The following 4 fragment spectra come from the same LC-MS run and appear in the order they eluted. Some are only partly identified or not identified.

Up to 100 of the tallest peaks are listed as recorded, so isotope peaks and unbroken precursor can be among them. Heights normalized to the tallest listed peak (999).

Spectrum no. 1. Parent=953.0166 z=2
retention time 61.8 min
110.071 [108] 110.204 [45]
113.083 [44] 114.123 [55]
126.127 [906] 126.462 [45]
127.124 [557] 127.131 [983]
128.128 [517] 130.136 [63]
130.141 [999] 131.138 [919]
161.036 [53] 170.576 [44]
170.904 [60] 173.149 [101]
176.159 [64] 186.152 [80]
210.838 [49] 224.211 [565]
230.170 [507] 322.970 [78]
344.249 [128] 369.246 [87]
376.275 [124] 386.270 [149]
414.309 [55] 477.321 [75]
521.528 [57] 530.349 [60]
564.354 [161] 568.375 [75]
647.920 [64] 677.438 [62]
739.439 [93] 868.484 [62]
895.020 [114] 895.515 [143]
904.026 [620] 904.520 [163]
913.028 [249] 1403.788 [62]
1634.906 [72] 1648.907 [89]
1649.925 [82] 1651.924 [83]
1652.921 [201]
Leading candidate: (+229.16)-RLS(+79.97)GNEYVLSTK(+229.16)
Probability: 0.98
Chemical formula: C75[13C]8H140N19[15N]2O27P
Bond coverage: 5 of 11
From protein: High affinity cAMP-specific and IBMX-insensitive 3',5'-cyclic phosphodiesterase 8A (PDE8A, O60658)
Species: Homo sapiens
Interpreted peaks: reporter ion (130.141), reporter ion (127.131), reporter ion (131.138), reporter ion (126.127), prec-98^2 (904.026), reporter ion (127.124), reporter ion (128.128), intact tag (230.170), prec-98^2 isotope (904.520), y3 (564.354), b1 (386.270), y1 (376.275), b5-98 (739.439), y2 (477.321), b3-98 (568.375), reporter ion (130.136), y4 (677.438), b6-98 (868.484)

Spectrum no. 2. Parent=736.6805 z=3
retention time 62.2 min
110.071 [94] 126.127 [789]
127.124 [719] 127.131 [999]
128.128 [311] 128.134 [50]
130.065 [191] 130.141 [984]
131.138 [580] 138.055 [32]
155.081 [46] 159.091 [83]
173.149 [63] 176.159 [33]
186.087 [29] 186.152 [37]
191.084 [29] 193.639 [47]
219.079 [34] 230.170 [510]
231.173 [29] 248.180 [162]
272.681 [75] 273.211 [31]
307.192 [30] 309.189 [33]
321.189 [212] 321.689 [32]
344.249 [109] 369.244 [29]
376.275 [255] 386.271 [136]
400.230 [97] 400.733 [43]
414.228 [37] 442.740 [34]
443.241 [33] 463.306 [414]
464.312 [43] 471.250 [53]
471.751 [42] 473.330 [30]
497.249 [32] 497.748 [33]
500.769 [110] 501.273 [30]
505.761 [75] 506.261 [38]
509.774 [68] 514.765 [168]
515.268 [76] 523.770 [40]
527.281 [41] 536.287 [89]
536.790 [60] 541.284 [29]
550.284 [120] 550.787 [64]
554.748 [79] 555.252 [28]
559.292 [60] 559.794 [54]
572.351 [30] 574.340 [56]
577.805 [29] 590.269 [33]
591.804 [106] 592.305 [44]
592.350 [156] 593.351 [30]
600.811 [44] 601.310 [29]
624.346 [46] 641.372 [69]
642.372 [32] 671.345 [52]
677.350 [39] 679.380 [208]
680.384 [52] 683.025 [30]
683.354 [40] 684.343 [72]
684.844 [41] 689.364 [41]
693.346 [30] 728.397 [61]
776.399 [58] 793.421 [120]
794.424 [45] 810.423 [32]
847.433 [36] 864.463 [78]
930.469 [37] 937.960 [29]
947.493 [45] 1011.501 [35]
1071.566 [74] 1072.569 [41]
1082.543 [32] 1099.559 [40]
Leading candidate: (+229.16)-RWS(+79.97)WGGSAM(+15.99)ANSESK(+229.16)
Probability: 0.98
Chemical formula: C86[13C]8H145N24[15N]2O31PS
Bond coverage: 10 of 14
From protein: MAP7 domain-containing protein 3 (MAP7D3, Q8IWC1)
Species: Homo sapiens
Interpreted peaks: reporter ion (127.131), reporter ion (130.141), reporter ion (126.127), reporter ion (127.124), reporter ion (131.138), intact tag (230.170), y2 (463.306), reporter ion (128.128), y1 (376.275), b3-98^2 (321.189), y4 (679.380), b7-98^2 (514.765), y3 (592.350), b1 (386.271), b8-98^2 (550.284), y5 (793.421), imm(W) (159.091), b7-18^2 (554.748), y6 (864.463), b7-98^2 isotope (515.268), b3-98 (641.372), b8-98^2 isotope (550.787), y5-17 (776.399), y3-18 (574.340), b6-98^2 (471.250), y4 isotope (680.384), reporter ion (128.134), b1^2 (193.639), y5 isotope (794.424), y7-64 (947.493), y2 isotope (464.312), b6-98^2 isotope (471.751), b8-98 (1099.559), b4-98^2 (414.228), y6-17 (847.433), y7 (1011.501), internal AM(+15.99) (219.079), b5-98^2 (442.740), b5-98^2 isotope (443.241), b8-18^2 (590.269), y7-18^2 isotope (497.748), b3-98 isotope (642.372), y7-18^2 (497.249), b3-98^2 isotope (321.689), y8 (1082.543), y3 isotope (593.351), b2 (572.351), intact tag isotope (231.173), internal AM(+15.99)-28 (191.084), internal AN (186.087), b7-18^2 isotope (555.252)

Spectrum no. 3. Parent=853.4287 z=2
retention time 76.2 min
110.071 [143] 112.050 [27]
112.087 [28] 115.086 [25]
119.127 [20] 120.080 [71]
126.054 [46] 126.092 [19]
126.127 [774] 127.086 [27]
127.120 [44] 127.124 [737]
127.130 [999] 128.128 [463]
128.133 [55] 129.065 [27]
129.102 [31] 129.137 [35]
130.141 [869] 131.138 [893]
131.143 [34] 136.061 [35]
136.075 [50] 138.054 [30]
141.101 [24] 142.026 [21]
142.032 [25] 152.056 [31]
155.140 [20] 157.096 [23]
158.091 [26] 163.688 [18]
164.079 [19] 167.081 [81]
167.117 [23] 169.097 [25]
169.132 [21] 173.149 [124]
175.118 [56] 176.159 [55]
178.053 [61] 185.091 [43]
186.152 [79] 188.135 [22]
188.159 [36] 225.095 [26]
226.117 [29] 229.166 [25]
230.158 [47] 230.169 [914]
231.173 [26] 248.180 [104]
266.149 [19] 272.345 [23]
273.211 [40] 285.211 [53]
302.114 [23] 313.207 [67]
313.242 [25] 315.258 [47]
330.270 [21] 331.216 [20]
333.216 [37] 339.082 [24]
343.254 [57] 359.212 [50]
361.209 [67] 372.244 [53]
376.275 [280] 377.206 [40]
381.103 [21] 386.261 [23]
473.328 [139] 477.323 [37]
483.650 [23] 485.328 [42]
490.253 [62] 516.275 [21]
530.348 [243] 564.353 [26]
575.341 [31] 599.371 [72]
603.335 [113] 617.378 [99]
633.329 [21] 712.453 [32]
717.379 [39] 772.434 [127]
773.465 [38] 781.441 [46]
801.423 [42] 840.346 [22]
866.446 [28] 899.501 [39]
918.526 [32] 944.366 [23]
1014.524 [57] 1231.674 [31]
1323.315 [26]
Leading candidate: (+229.16)-M(+15.99)PS(+79.97)FGMLSPGK(+229.16)
Probability: 0.80
Not ruled out: (+229.16)-M(+15.99)PSFGMLS(+79.97)PGK(+229.16) [0.15]
The site of the modification is ambiguous.
From protein: Protein AHNAK2 (AHNAK2, Q8IVF2)
Species: Homo sapiens
Interpreted peaks, taking the likeliest candidate: reporter ion (127.130), intact tag (230.169), reporter ion (131.138), reporter ion (130.141), reporter ion (126.127), reporter ion (127.124), reporter ion (128.128), y1 (376.275), y3 (530.348), y4 (617.378), y4-18 (599.371), imm(F) (120.080), reporter ion (128.133), reporter ion (127.120), b1 (377.206), reporter ion (129.137), reporter ion (131.143), y7 (918.526), y5-18 (712.453), y10-98 (1231.674), intact tag isotope (231.173)

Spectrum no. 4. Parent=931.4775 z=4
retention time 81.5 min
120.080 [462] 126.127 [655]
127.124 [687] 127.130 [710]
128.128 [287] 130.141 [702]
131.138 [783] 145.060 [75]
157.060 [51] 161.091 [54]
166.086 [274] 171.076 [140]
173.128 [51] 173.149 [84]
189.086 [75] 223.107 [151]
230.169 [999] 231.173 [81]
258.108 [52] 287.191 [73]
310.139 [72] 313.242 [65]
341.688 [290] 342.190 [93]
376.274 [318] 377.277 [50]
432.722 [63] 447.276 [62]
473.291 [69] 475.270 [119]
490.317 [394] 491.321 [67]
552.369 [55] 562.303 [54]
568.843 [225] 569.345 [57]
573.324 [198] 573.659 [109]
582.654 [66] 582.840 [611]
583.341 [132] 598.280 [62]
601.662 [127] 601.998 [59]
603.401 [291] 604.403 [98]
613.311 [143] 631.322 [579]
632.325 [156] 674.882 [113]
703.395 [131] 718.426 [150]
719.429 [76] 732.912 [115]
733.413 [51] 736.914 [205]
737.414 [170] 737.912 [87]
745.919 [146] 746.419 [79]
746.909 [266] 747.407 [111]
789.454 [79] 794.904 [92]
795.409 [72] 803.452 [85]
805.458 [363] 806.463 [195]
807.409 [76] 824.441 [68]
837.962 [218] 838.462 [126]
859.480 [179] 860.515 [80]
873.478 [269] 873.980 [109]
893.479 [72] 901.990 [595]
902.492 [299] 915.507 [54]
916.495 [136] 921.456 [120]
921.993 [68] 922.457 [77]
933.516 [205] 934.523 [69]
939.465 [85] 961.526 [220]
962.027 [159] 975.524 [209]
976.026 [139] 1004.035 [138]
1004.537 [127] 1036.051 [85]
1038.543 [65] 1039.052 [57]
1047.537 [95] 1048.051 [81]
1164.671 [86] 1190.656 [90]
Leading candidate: (+229.16)-TGSSS(+79.97)PPGGPPK(+229.16)PGSQLDSM(+15.99)LGSLQSDLNK(+229.16)
Probability: 0.95
Chemical formula: C147[13C]12H264N38[15N]3O56PS
Bond coverage: 10 of 29
From protein: Paxillin (PXN, P49023)
Species: Homo sapiens
Interpreted peaks: intact tag (230.169), reporter ion (131.138), reporter ion (127.130), reporter ion (130.141), reporter ion (127.124), reporter ion (126.127), b5-98 (631.322), y2 (490.317), y5 (805.458), y1 (376.274), y3 (603.401), reporter ion (128.128), y6 (933.516), y5 isotope (806.463), b5-98 isotope (632.325), y4 (718.426), b12-98^2 (745.919), y6-17 (916.495), b3 (475.270), y3 isotope (604.403), b12^2 (794.904), y9 (1190.656), b9-98 (939.465), intact tag isotope (231.173), b12-98^2 isotope (746.419), y4 isotope (719.429), b12^2 isotope (795.409), y2-17 (473.291), y6 isotope (934.523), y2 isotope (491.321), a3 (447.276), internal PGSQLD (598.280), internal PPK(+229.16) (552.369), y6-18 (915.507), b4 (562.303), y1 isotope (377.277)

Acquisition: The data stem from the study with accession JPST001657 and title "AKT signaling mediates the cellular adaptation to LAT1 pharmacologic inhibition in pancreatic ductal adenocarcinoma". The specimen is from Homo sapiens. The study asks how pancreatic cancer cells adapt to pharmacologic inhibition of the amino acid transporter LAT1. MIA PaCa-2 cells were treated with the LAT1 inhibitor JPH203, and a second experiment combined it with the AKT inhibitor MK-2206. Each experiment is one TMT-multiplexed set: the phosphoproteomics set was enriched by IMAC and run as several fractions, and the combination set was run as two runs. The protein sample was treated with trypsin for digestion. Spectra from Q Exactive.